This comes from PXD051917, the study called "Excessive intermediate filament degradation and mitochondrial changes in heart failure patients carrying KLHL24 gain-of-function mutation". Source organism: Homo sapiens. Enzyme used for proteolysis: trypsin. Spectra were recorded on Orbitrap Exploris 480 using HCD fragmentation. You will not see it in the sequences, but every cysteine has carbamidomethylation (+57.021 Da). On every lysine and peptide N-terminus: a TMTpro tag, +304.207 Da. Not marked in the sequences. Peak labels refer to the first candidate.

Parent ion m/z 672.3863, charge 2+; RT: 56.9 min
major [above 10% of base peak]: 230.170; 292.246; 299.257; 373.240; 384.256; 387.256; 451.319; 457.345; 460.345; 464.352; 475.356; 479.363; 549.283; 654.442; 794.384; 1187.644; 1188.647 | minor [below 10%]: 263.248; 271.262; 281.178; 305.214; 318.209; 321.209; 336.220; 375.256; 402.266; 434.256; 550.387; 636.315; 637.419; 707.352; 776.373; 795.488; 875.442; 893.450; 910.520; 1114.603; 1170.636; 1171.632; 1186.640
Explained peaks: y1 at 451.319, y2 at 550.387, y3 at 637.419, y5 at 795.488, y6 at 910.520, b1 at 434.256, b2 at 549.283, b3 at 636.315, b4 at 707.352, b5 at 794.384, b6 at 893.450, b5-H2O at 776.373, b6-H2O at 875.442, whole tag at 305.214
Peptide: EDSASVK (99%)
Chemical formula: C45[13C]14H100N10[15N]4O20
Precursor mass error: -0.7 ppm
Bond coverage: 6 of 6
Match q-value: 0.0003
Protein match: Synergin gamma (SYNRG, Q9UMZ2)
Position in protein: 805-811
Taxon: Homo sapiens
Precursor neutral mass: 1342.758 Da
Order not shown by the fragments: none